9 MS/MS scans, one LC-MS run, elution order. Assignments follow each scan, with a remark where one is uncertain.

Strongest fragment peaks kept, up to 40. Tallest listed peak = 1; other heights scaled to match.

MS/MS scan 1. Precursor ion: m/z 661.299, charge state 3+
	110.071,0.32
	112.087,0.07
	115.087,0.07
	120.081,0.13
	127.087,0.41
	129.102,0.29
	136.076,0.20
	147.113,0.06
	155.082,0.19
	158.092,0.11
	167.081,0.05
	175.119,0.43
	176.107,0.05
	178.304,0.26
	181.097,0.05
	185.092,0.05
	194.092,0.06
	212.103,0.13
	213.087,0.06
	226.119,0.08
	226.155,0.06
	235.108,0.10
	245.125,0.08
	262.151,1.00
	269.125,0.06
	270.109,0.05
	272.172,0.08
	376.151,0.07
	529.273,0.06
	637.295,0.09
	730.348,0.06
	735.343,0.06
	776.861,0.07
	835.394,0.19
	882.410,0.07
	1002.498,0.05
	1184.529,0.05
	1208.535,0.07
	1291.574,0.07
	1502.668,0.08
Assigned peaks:
- 112.09: R-17 immonium
- 127.09: a2
- 136.08: Y immonium
- 155.08: b2
- 158.09: y1-17
- 175.12: y1
- 194.09: b3-18
- 212.10: b3
- 245.13: y2-17
- 262.15: y2
- 269.13: b4
- 376.15: int(PYD)
- 637.30: y5
- 735.34: y13^2+
- 835.39: y7
Top candidate: GPGGPM(ox)GGYNSRPTPYDSR
Estimated probability: 90%
Other contenders: none found
Molecular formula: C83H124N26O29S
Bond coverage: 8 of 18
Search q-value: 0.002
Precursor neutral mass: 1980.875 Da

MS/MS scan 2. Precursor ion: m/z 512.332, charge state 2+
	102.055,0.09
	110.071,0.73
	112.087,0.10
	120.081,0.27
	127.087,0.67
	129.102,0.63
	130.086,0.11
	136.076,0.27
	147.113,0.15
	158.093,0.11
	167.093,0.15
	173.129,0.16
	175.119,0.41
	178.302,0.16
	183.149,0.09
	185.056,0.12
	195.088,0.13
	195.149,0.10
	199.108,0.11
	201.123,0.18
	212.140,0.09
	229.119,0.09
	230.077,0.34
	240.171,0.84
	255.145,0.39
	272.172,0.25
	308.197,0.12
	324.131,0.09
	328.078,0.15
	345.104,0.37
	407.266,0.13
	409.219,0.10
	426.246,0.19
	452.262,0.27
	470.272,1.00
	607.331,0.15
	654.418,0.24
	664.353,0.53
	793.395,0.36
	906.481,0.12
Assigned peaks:
- 129.10: y1-18
- 130.09: y1-17
- 147.11: y1
- 654.42: y6
Top candidate: KVAAPPLVTK
Estimated probability: 50%
Other contenders: none found
Precursor neutral mass: 1022.649 Da

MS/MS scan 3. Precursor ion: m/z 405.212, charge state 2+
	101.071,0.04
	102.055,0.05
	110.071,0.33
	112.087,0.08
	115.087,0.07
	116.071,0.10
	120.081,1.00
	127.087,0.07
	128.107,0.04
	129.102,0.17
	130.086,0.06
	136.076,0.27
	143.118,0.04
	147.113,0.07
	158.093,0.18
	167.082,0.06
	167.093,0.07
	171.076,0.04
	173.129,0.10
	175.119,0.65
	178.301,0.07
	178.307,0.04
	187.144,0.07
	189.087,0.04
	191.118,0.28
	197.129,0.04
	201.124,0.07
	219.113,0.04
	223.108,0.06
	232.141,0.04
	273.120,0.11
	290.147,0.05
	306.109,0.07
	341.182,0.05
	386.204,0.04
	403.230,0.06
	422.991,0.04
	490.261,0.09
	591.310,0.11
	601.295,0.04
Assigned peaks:
- 112.09: R-17 immonium
- 120.08: F immonium
- 158.09: y1-17
- 171.08: int(TS-18)
- 173.13: int(SL-28)
- 175.12: y1
- 189.09: int(TS)
- 191.12: a2
- 201.12: int(SL)
- 219.11: b2
- 273.12: y2-17
- 290.15: y2
- 386.20: y3-17
- 403.23: y3
- 490.26: y4
- 591.31: y5
Top candidate: AFTSLDR
Estimated probability: 85%
Other contenders: none found
Molecular formula: C35H56N10O12
Bond coverage: 5 of 6
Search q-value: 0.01
Precursor neutral mass: 808.409 Da

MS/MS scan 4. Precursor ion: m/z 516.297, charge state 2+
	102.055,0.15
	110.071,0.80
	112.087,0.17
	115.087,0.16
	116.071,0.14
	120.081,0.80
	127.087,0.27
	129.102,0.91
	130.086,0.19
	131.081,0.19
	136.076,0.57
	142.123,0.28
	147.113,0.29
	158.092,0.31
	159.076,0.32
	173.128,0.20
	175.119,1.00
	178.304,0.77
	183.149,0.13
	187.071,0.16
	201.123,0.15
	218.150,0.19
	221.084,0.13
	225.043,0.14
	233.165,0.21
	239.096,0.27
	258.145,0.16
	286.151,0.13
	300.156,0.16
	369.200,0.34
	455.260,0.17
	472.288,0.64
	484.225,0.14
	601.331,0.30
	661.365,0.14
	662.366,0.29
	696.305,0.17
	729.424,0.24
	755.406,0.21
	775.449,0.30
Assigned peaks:
- 112.09: R-17 immonium
- 131.08: a2
- 158.09: y1-17
- 159.08: b2
- 175.12: y1
- 258.15: b3
- 286.15: y2-17
- 661.37: y6
Top candidate: SAVLSSLAQR
Estimated probability: 75%
Other contenders: none found
Precursor neutral mass: 1030.579 Da

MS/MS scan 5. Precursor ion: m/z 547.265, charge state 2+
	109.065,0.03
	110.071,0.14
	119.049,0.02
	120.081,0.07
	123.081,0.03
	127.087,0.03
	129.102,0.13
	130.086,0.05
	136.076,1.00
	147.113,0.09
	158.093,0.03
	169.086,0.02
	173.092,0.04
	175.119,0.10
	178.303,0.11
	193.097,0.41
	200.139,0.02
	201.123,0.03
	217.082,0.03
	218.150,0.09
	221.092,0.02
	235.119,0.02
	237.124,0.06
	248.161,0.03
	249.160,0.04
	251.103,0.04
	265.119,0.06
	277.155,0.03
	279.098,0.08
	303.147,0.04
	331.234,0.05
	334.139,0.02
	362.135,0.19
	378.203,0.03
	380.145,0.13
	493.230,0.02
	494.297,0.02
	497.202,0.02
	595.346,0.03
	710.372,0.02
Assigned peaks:
- 129.10: y1-18
- 130.09: y1-17
- 136.08: Y immonium
- 147.11: y1
- 193.10: a2
- 200.14: y2-18
- 201.12: y2-17
- 217.08: int(DT)
- 218.15: y2
- 221.09: b2
- 237.12: int(TY-28)
- 249.16: int(YL-28)
- 251.10: int(YD-28)
- 265.12: int(TY)
- 277.16: int(YL)
- 279.10: int(YD)
- 331.23: y3
- 362.14: int(YDT-18)
- 378.20: int(TYL)
- 380.15: int(YDT)
- 493.23: int(DTYL)
- 494.30: y4
- 595.35: y5
- 710.37: y6
Top candidate: GYYDTYLAK
Estimated probability: 99%
Other contenders: none found
Molecular formula: C52H72N10O16
Bond coverage: 7 of 8
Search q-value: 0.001
Precursor neutral mass: 1092.515 Da

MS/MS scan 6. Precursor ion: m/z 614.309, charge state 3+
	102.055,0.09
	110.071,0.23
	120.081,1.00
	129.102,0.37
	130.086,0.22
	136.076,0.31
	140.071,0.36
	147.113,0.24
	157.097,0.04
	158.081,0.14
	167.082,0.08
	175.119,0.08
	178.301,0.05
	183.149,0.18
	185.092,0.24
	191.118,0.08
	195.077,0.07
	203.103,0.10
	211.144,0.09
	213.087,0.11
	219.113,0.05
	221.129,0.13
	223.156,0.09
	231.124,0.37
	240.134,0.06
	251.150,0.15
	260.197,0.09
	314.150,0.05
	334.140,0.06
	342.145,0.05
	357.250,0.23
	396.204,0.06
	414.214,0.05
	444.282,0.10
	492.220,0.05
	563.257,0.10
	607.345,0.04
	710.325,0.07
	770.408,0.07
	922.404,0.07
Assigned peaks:
- 102.06: a1
- 110.07: H immonium
- 120.08: F immonium
- 129.10: y1-18
- 130.09: y1-17
- 136.08: Y immonium
- 147.11: y1
- 157.10: int(SP-28)
- 167.08: int(SP-18)
- 183.15: int(PL-28)
- 185.09: int(SP)
- 191.12: int(FA-28)
- 203.10: a2
- 211.14: int(PL)
- 213.09: b2-18
- 219.11: int(FA)
- 223.16: int(HL-28)
- 251.15: int(HL)
- 260.20: y2
- 334.14: int(FAD)
- 357.25: y3
- 414.21: int(HLY)
- 444.28: y4
- 607.35: y5
- 770.41: y6
Top candidate: ETFADEKHLYYSPLK
Estimated probability: 90%
Other contenders: none found
Molecular formula: C86H125N19O26
Bond coverage: 6 of 14
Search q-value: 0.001
Precursor neutral mass: 1839.905 Da

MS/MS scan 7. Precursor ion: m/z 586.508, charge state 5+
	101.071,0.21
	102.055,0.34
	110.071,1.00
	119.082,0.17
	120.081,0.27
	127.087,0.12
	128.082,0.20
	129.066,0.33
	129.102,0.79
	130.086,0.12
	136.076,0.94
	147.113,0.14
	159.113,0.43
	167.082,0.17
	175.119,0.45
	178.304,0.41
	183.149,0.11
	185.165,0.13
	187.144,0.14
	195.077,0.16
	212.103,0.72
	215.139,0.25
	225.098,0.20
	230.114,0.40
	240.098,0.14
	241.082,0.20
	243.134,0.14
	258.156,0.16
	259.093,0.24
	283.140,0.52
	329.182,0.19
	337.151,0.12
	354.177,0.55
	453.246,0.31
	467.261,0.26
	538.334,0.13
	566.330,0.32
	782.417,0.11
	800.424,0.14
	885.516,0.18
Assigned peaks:
- 101.07: Q immonium
- 102.06: E immonium
- 110.07: H immonium
- 120.08: F immonium
- 136.08: Y immonium
- 183.15: a2
- 259.09: y2-18
- 283.14: int(PNA)
- 354.18: int(PNAA)
- 453.25: int(PNAAV)
- 467.26: b5
- 538.33: a6
- 566.33: b6
Top candidate: IPNAAVLLEQPNFHSHTVRVYHKEE
Estimated probability: 60%
Other contenders: none found
Precursor neutral mass: 2927.504 Da

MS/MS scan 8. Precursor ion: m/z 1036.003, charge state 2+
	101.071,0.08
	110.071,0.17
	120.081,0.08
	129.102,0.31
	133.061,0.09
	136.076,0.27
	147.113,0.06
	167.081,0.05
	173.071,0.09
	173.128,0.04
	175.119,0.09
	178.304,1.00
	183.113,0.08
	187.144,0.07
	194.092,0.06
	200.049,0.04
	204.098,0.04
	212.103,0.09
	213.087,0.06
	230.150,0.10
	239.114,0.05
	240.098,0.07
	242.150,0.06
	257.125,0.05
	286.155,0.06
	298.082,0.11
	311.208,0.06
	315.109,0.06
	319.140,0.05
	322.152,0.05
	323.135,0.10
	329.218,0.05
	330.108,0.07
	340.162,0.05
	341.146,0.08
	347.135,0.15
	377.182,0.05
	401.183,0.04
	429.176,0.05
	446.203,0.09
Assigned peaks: none made
Top candidate: no reliable match
Precursor neutral mass: 2069.991 Da

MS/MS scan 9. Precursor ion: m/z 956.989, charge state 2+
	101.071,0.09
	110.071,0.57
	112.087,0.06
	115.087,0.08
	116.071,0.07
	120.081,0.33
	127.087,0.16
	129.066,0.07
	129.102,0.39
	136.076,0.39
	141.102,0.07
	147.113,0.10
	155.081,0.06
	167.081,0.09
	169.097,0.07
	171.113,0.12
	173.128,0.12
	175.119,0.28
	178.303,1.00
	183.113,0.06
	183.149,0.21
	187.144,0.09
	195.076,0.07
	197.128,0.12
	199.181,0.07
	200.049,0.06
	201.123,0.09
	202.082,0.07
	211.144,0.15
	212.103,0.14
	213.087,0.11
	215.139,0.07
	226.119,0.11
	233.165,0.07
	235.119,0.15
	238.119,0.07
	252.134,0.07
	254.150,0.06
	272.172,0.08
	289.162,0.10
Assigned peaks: none made
Top candidate: no reliable match
Precursor neutral mass: 1911.963 Da

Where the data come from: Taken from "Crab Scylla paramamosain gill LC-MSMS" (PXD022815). The specimen is from Scylla paramamosain. The peptides come from proteins digested with trypsin. Peptides were fragmented with HCD and the spectra were recorded on Orbitrap Fusion Lumos.